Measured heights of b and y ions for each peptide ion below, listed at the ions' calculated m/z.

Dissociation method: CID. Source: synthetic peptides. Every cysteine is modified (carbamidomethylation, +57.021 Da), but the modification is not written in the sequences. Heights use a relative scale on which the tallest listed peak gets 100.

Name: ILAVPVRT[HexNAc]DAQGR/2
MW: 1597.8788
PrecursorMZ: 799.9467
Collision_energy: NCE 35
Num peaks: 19
227.175 2 b2
298.213 9 b3
360.199 1 y3
397.281 4 b4
431.236 78 y4
546.263 2 y5
584.832 1 b9++
601.810 9 y9++
651.344 5 y10++
686.863 5 y11++
743.405 3 y12++
749.503 3 b7
850.390 3 y6
1053.630 1 b8
1168.657 100 b9
1202.612 6 y9
1239.694 5 b10
1367.753 2 b11
1424.774 5 b12

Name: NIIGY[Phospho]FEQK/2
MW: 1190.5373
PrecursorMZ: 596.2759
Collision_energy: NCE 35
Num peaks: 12
228.134 20 b2
341.218 19 b3
398.240 2 b4
482.712 15 y7++
539.254 3 y8++
551.282 3 y4
641.269 2 b5
794.312 6 y5
851.333 58 y6
917.380 1 b7
964.418 100 y7
1045.439 3 b8

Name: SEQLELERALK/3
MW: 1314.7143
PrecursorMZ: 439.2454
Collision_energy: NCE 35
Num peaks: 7
217.082 12 b2
345.140 2 b3
365.235 3 y6++
429.756 6 y7++
486.298 24 y8++
550.327 100 y9++
614.848 5 y10++

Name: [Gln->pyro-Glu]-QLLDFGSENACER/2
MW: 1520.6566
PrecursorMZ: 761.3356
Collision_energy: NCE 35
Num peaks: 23
304.162 8 y2
338.207 6 b3
433.177 3 y7++
453.234 45 b4
461.688 1 y8++
464.192 39 y3
535.229 47 y4
592.735 45 y10++
600.303 44 b5
649.272 66 y5
657.324 33 b6
705.820 3 y12++
744.356 29 b7
778.315 27 y6
865.347 27 y7
873.399 4 b8
922.368 100 y8
987.442 6 b9
1058.479 35 b10
1069.437 25 y9
1184.464 4 y10
1218.510 4 b11
1347.552 4 b12

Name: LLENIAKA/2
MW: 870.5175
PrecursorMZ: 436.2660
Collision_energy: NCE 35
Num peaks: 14
218.150 11 y2
227.175 33 b2
289.187 11 y3
356.218 6 b3
379.724 2 y7++
391.742 33 b7++
402.271 3 y4
470.261 3 b4
516.314 14 y5
583.345 9 b5
645.357 100 y6
654.382 26 b6
758.441 8 y7
782.477 4 b7

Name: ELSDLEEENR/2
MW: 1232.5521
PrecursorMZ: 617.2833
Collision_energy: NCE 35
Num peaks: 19
243.134 9 b2
289.162 19 y2
330.166 1 b3
395.190 2 y6++
418.204 35 y3
445.193 8 b4
452.704 3 y7++
496.220 20 y8++
547.247 88 y4
552.762 2 y9++
558.277 13 b5
676.290 100 y5
687.320 10 b6
789.374 28 y6
816.362 5 b7
904.401 16 y7
945.405 4 b8
991.433 45 y8
1059.448 2 b9

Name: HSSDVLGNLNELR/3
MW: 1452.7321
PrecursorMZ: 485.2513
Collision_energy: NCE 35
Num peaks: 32
156.569 1 b3++
175.119 7 y1
225.098 3 b2
263.616 1 b5++
266.148 4 y4++
288.203 10 y2
312.130 1 b3
320.158 25 b6++
322.690 7 y5++
348.669 17 b7++
379.711 15 y6++
405.691 13 b8++
408.222 28 y7++
417.246 15 y3
427.157 6 b4
462.233 100 b9++
464.764 10 y8++
514.298 6 y9++
519.254 7 b10++
526.226 44 b5
531.289 63 y4
571.812 6 y10++
583.775 14 b11++
615.328 8 y11++
639.310 28 b6
640.318 21 b12++
644.373 14 y5
658.844 3 y12++
696.331 13 b7
758.416 8 y6
810.374 21 b8
815.437 15 y7

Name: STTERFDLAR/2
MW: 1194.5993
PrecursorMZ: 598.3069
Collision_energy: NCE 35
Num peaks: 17
175.119 9 y1
246.156 3 y2
359.240 81 y3
389.222 18 y6++
419.177 5 b4
453.743 2 y7++
474.267 6 y4
475.733 4 b8++
504.267 3 y8++
511.251 3 b9++
554.791 5 y9++
575.278 15 b5
621.336 13 y5
722.347 4 b6
837.374 100 b7
950.458 7 b8
1021.495 22 b9

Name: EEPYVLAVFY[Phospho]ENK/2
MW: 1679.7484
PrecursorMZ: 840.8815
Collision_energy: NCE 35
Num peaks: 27
259.092 1 b2
261.156 3 y2
390.198 4 y3
475.705 7 y7++
519.209 5 b4
532.247 4 y8++
581.781 2 y9++
618.277 14 b5
633.228 24 y4
663.312 5 y10++
711.839 100 y11++
731.361 21 b6
776.360 20 y12++
780.296 82 y5
802.398 33 b7
879.365 34 y6
901.467 47 b8
950.402 53 y7
1048.535 19 b9
1063.486 59 y8
1162.554 17 y9
1291.565 11 b10
1325.618 3 y10
1420.607 4 b11
1422.671 12 y11
1534.650 9 b12
1551.713 3 y12